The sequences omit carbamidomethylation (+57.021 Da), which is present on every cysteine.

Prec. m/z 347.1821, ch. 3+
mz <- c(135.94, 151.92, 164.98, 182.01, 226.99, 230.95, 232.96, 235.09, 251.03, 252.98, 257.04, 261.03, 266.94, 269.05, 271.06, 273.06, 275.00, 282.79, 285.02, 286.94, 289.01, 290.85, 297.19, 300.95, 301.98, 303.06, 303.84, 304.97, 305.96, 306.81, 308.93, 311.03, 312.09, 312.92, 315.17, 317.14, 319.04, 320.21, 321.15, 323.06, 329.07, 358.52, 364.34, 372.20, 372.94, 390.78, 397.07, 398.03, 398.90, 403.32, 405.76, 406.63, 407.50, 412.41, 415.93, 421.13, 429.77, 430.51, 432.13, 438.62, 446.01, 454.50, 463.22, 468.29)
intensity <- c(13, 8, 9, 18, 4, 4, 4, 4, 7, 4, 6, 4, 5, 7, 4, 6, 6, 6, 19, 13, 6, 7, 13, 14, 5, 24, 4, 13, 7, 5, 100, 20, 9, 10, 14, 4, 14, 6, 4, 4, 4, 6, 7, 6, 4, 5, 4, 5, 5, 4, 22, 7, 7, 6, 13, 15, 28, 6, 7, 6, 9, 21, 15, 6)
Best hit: DNKLHIHY (prob. 0.99)
Precursor mass error: -0.2 ppm
Intensity explained: 36%
Backbone bonds with an ion: 6 of 7
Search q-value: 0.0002
Order not shown by the fragments: K3-L4
Peaks accounted for: 135.94 (Imm-Y); 182.01 (y1); 285.02 (y4²⁺); 304.97 (b5²⁺); 308.93 (y7³⁺); 319.04 (y2); 405.76 (y6²⁺); 429.77 (b7²⁺); 432.13 (y3)

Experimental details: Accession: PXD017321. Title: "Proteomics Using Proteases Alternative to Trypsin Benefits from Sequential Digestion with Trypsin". The biological source of the sample is Schizosaccharomyces pombe OY26. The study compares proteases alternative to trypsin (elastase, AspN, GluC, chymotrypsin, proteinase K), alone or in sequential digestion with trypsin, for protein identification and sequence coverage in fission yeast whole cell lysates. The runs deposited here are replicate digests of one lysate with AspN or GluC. Sample details: strain: oy26; material: whole cell lysate; extract: in-gel digest with AspN. Enzyme: Asp-N. Fragmentation was carried out by CID, with LTQ Orbitrap Elite as the instrument. Fragment masses are of low resolution, good to about 0.5 m/z.